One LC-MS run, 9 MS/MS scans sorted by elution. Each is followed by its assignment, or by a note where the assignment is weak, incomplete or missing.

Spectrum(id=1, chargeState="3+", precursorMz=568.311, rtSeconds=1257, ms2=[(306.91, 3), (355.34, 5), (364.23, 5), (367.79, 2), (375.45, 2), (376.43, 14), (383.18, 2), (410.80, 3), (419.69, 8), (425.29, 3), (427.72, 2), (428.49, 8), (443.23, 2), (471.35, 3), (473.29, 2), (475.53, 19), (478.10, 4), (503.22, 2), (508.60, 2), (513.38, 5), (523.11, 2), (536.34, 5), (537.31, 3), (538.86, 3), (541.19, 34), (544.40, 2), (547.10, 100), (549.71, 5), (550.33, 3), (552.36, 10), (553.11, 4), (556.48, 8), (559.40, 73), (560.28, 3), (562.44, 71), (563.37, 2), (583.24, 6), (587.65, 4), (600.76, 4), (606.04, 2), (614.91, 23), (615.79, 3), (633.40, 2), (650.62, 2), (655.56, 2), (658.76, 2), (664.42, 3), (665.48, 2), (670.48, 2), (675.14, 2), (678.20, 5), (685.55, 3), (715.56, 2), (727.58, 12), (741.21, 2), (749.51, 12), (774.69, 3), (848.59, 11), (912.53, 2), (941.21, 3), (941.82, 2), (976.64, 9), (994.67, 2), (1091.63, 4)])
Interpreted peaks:
| m/z | ion |
|---|---|
| 306.91 | y3 2+ |
| 375.45 | b5 2+ |
| 376.43 | y1 |
| 428.49 | y5 2+ |
| 475.53 | y2 |
| 478.10 | y6 2+ |
| 513.38 | y7 2+ |
| 562.44 | precursor-H2O 3+ |
| 614.91 | b9 2+ |
| 664.42 | b10 2+ |
| 727.58 | y4 |
| 749.51 | b5 |
| 848.59 | b6 |
| 976.64 | b7 |
| 1091.63 | b8 |
Interpretation: [TMT6plex]-TM[Oxidation]AEAVQN[Deamidated]HVK[TMT6plex]
Reliability: secure
Matched intensity: 36%; Protein: Thioredoxin reductase 2, mitochondrial (Txnrd2, Q9JLT4); Taxon: Mus musculus

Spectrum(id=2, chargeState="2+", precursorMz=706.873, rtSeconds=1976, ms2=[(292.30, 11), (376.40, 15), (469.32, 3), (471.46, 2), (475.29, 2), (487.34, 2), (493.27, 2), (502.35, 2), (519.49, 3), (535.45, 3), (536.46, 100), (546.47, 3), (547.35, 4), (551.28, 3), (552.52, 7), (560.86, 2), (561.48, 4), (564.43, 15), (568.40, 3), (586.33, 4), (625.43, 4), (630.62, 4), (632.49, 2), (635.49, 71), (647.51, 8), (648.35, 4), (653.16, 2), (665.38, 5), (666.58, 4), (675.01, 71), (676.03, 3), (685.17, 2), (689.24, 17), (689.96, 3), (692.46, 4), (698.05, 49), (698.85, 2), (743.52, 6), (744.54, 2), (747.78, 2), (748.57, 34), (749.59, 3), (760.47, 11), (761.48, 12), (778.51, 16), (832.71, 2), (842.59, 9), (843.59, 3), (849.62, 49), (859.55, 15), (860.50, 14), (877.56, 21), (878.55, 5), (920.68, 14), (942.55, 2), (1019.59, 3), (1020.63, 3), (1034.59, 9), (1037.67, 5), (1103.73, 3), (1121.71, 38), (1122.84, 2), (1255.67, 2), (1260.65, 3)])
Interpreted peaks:
| m/z | ion |
|---|---|
| 292.30 | b2 |
| 376.40 | y1 |
| 475.29 | b4-H2O |
| 493.27 | b4 |
| 519.49 | y2-NH3 |
| 536.46 | y2 |
| 546.47 | b5-H2O |
| 547.35 | b5-NH3 |
| 561.48 | y8 2+ |
| 564.43 | b5 |
| 625.43 | y9 2+ |
| 635.49 | y3 |
| 647.51 | b6-H2O |
| 665.38 | b6 |
| 698.05 | precursor-H2O 2+ |
| 748.57 | y4 |
| 749.59 | y4 isotope |
| 760.47 | b7-H2O |
| 761.48 | b7-NH3 |
| 778.51 | b7 |
| 849.62 | y5 |
| 859.55 | b8-H2O |
| 877.56 | b8 |
| 878.55 | b8 isotope |
| 920.68 | y6 |
| 1019.59 | b9-H2O |
| 1034.59 | y7 |
| 1037.67 | b9 |
| 1103.73 | y8-H2O |
| 1121.71 | y8 |
| 1122.84 | y8 isotope |
Interpretation: YQSNATLVC[Carbamidomethyl]K[TMT6plex]
Reliability: secure
Matched intensity: 73%; Protein: Titin (Ttn, A2ASS6); Taxon: Mus musculus

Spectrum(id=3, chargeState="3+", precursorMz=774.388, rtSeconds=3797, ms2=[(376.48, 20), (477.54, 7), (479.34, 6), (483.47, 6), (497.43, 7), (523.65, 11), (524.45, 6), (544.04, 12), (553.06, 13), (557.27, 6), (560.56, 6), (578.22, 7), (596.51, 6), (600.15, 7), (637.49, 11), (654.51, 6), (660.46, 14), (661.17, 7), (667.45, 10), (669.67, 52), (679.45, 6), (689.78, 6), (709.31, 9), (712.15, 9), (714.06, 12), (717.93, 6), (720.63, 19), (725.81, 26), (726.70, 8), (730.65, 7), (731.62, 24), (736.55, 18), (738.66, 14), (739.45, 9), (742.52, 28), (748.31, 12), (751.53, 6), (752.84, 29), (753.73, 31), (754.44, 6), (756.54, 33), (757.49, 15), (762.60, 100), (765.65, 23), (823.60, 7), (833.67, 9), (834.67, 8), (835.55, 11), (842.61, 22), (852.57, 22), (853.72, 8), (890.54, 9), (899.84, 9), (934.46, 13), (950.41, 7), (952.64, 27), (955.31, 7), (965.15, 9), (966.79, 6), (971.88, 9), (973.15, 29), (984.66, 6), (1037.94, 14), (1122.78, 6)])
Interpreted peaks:
| m/z | ion |
|---|---|
| 376.48 | y1 |
| 483.47 | b3-H2O |
| 523.65 | y2 |
| 553.06 | b10-H2O 2+ |
| 637.49 | y3 |
| 660.46 | b12-H2O 2+ |
| 669.67 | b12 2+ |
| 720.63 | y4-H2O |
| 738.66 | y4 |
| 762.60 | a6 |
| 823.60 | y13 2+ |
| 833.67 | b15-H2O 2+ |
| 835.55 | y5-NH3 |
| 842.61 | b15 2+ |
| 852.57 | y5 |
| 853.72 | y5 isotope |
| 890.54 | b16-H2O 2+ |
| 899.84 | b16 2+ |
| 934.46 | b8 |
| 973.15 | b17 2+ |
| 1122.78 | b10 |
Interpretation: [TMT6plex]-LGTSSDSGSTNTMNTNFK[TMT6plex] with an M+1 precursor
Reliability: secure
Matched intensity: 44%; Protein: Nuclear pore complex protein Nup153 (Nup153, E9Q3G8); Taxon: Mus musculus

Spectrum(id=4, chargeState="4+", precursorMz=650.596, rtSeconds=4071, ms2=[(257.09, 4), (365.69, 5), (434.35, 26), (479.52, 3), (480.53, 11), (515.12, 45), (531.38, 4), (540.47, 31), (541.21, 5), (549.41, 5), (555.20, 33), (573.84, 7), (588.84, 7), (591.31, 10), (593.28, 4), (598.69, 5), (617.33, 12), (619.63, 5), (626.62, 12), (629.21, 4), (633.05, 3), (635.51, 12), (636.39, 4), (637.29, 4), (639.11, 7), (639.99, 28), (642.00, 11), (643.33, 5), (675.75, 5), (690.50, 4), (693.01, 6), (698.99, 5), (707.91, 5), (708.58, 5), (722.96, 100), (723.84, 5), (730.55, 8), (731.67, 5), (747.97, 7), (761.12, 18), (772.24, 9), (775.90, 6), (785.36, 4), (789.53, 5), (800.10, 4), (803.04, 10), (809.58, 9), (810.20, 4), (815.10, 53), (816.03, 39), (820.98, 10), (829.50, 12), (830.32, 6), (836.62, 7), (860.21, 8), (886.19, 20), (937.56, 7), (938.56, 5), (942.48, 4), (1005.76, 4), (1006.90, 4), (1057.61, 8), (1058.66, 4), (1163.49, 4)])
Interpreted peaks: none
Interpretation: no confident match

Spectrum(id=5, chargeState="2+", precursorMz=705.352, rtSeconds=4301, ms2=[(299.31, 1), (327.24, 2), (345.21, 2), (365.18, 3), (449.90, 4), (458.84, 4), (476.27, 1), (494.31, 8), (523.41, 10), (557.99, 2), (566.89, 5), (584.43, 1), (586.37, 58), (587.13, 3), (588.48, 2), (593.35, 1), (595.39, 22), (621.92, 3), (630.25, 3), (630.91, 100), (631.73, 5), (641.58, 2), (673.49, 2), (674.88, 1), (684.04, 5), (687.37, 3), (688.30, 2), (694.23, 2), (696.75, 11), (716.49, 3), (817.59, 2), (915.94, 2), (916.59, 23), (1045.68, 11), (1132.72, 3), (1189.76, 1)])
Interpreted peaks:
| m/z | ion |
|---|---|
| 365.18 | y4 |
| 476.27 | y5-H2O |
| 494.31 | y5 |
| 588.48 | b3 |
| 696.75 | precursor-H2O 2+ |
| 716.49 | b4 |
| 817.59 | b5 |
| 916.59 | b6 |
| 1045.68 | b7 |
| 1132.72 | b8 |
| 1189.76 | b9 |
Interpretation: [TMT6plex]-VC[Carbamidomethyl]VQTVESGAM
Reliability: secure
Matched intensity: 22%; Protein: Isocitrate dehydrogenase [NADP], mitochondrial (Idh2, P54071); Taxon: Mus musculus

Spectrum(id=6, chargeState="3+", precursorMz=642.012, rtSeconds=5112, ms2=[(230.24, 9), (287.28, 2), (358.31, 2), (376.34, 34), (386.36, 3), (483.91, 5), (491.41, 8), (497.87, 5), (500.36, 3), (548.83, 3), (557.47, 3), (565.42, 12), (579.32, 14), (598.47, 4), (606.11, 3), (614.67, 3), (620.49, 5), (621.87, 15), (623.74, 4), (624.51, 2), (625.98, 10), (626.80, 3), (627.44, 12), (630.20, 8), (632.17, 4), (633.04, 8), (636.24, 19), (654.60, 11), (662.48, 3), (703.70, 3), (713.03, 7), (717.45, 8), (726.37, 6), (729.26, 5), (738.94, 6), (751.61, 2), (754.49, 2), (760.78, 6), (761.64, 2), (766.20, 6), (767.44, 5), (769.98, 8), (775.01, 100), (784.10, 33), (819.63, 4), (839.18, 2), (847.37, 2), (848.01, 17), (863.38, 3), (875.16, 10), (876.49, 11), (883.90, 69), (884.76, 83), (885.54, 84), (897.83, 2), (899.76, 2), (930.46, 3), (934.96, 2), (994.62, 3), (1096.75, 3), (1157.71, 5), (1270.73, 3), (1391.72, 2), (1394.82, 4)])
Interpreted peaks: none
Interpretation: none found

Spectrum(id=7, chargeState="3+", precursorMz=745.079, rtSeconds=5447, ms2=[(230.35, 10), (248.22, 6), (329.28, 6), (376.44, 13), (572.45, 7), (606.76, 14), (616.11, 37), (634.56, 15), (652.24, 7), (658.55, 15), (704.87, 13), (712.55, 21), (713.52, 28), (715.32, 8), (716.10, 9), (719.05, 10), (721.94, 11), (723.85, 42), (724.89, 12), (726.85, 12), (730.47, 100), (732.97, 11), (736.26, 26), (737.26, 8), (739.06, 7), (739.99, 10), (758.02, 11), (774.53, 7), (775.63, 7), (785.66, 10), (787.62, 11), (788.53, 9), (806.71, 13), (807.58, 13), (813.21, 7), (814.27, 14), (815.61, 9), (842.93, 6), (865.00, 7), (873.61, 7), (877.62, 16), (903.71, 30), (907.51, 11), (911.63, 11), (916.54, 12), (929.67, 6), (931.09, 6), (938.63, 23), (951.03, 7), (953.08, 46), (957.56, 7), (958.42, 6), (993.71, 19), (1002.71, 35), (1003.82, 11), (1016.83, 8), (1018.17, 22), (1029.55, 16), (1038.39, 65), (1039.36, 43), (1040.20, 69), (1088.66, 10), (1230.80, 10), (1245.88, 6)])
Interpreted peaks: none
Interpretation: unidentified

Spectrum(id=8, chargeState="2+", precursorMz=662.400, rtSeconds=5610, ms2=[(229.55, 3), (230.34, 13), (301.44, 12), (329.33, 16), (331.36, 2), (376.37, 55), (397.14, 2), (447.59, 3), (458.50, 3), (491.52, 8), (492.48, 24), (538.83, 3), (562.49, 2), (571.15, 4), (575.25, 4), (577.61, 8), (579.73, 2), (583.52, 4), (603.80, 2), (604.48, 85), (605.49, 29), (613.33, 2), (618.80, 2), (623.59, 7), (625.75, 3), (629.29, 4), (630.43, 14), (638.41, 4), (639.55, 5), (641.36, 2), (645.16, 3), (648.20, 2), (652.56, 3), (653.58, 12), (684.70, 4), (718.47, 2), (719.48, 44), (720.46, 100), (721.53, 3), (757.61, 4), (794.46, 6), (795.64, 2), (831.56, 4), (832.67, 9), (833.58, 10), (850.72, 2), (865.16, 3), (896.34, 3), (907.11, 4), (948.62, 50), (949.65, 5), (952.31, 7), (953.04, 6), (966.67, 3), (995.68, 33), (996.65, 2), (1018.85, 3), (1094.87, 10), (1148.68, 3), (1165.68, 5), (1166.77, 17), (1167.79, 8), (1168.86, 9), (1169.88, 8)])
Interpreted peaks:
| m/z | ion |
|---|---|
| 301.44 | a1 |
| 329.33 | b1 |
| 376.37 | y1 |
| 491.52 | y2 |
| 492.48 | b2 |
| 577.61 | a3 |
| 604.48 | y3 |
| 605.49 | b3 |
| 653.58 | precursor-H2O 2+ |
| 719.48 | y4 |
| 720.46 | b4 |
| 721.53 | b4 isotope |
| 832.67 | y5 |
| 833.58 | b5 |
| 948.62 | b6 |
| 949.65 | b6 isotope |
| 995.68 | y6 |
| 996.65 | y6 isotope |
Interpretation: [TMT6plex]-VYIN[Deamidated]LDK[TMT6plex]
Reliability: secure
Matched intensity: 70%; Protein: NADH dehydrogenase [ubiquinone] iron-sulfur protein 6, mitochondrial (Ndufs6, P52503); Taxon: Mus musculus

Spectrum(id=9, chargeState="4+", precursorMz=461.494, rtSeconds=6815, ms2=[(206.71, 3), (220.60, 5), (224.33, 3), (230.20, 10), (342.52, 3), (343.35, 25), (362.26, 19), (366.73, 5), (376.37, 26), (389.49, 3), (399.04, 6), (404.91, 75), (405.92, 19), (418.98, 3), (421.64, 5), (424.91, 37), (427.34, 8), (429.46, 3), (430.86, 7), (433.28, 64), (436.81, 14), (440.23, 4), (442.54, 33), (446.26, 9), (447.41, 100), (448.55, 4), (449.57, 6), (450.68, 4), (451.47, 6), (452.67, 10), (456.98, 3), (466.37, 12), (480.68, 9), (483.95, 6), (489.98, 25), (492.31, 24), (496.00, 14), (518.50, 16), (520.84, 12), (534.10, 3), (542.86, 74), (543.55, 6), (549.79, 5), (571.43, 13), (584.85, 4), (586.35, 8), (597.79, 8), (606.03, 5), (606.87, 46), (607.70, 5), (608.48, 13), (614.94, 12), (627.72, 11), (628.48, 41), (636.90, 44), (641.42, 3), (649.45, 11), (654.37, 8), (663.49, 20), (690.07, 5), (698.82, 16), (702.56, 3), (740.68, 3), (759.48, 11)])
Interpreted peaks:
| m/z | ion |
|---|---|
| 343.35 | b1 |
| 376.37 | y1 |
| 430.86 | b6 2+ |
| 447.41 | y2 |
| 448.55 | y2 isotope |
| 466.37 | b7 2+ |
| 492.31 | y7 2+ |
| 518.50 | y3 |
| 542.86 | y8 2+ |
| 549.79 | b8 2+ |
| 571.43 | b3 |
| 606.87 | b9 2+ |
| 608.48 | y9 2+ |
| 628.48 | b4 |
| 636.90 | y10 2+ |
| 663.49 | b10 2+ |
| 698.82 | b11 2+ |
| 702.56 | y11 2+ |
| 759.48 | b5 |
Interpretation: [TMT6plex]-LPMGMTAENLAAK[TMT6plex] plus a calcium ion in place of two protons (+37.947 Da), site not determined
Reliability: probable
Protein: 3-ketoacyl-CoA thiolase, mitochondrial (Acaa2, Q8BWT1); Taxon: Mus musculus

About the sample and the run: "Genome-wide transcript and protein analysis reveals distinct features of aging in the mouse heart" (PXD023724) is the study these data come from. Species sampled: Mus musculus. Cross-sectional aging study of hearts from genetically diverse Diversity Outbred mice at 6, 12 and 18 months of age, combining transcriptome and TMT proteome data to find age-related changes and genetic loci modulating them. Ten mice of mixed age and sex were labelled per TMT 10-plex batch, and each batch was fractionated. Sample details: strain: Diversity Outbred; material: heart; mixed in run: 10 mice of ages 6, 12 and 18 months, both sexes. The enzyme used for digestion was trypsin. Note that the data were acquired on Orbitrap Fusion with CID fragmentation. Fragments were measured at unit resolution, so match them within 0.5 m/z.